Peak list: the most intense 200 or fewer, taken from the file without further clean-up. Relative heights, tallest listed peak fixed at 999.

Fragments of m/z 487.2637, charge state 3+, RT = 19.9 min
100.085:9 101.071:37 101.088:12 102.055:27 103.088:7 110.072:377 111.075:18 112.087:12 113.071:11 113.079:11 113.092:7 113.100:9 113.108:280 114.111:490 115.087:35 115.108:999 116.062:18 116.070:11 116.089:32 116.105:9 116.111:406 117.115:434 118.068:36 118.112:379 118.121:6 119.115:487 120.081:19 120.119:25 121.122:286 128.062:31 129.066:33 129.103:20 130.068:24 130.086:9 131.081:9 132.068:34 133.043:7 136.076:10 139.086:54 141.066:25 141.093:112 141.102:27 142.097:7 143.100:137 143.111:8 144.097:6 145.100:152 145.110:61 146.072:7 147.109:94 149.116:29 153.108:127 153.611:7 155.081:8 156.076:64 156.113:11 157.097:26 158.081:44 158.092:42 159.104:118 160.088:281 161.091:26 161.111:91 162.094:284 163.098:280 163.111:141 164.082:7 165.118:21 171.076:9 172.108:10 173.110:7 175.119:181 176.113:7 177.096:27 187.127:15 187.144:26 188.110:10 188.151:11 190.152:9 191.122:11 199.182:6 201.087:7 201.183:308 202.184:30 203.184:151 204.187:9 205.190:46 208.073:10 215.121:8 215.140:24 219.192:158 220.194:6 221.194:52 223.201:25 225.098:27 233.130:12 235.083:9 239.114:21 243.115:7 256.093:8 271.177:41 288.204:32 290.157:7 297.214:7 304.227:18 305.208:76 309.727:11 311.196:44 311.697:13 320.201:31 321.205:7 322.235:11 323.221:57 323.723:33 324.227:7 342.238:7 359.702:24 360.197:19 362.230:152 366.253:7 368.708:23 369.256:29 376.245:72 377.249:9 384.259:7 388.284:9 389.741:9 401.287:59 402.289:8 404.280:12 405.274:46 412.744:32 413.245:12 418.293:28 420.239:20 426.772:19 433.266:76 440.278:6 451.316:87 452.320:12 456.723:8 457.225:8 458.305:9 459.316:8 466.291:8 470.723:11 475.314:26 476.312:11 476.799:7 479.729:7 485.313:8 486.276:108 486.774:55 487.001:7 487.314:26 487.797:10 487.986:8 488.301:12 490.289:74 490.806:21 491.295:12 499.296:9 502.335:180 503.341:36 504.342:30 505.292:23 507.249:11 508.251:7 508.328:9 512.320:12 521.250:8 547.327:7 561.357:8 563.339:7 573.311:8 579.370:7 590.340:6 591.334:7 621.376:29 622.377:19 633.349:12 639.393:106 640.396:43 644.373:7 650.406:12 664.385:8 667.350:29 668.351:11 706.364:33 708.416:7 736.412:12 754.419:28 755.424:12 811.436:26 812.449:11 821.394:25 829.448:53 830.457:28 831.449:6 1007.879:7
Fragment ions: 175.119: y1 +R | 288.204: y2 +I | 401.287: y3 +L | 502.335: y4 +T | 639.393: y5 +H | 320.201: y5++ | 754.419: y6 +D | 362.230: b1 +[+304.2054]-G | 433.266: b2 +A | 490.289: b3 +G | 591.334: b4 +T | 706.364: b5 +D | 821.394: b6 +D | 479.729: b7++ +H | 158.092: y1-NH3 | 271.177: y2-NH3 | 384.259: y3-NH3 | 485.313: y4-NH3 | 621.376: y5-H2O | 311.196: y5-H2O++ | 736.412: y6-H2O | 368.708: y6-H2O++ | 470.723: b7-H2O++ | 521.250: b8-H2O++ | 405.274: a2 | 110.072: imm H | 112.087: imm R-NH3 | 113.108: reporter ion | 114.111: reporter ion | 115.108: reporter ion | 116.105: reporter ion | 116.111: reporter ion | 117.115: reporter ion | 118.112: reporter ion | 118.121: reporter ion | 119.115: reporter ion | 120.119: reporter ion | 121.122: reporter ion | 111.075: imm H M+1 | 311.697: y5-H2O++ M+1 | 402.289: y3 M+1 | 491.295: b3 M+1 | 503.341: y4 M+1 | 622.377: y5-H2O M+1 | 640.396: y5 M+1 | 755.424: y6 M+1
Likeliest peptide: [+304.2054]-GAGTDDHTLIR, 0.99
Modifications: an iTRAQ 8-plex tag on the N-terminus; Error: -2.8 ppm; Share of listed intensity explained: 52%; Species: Homo sapiens

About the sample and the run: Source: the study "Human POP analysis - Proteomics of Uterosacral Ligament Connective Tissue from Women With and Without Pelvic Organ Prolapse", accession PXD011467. The material is from Homo sapiens. Experimental condition: material: uterosacral ligament connective tissue. Digest: trypsin. The mass spectrometer used for acquisition was Q Exactive.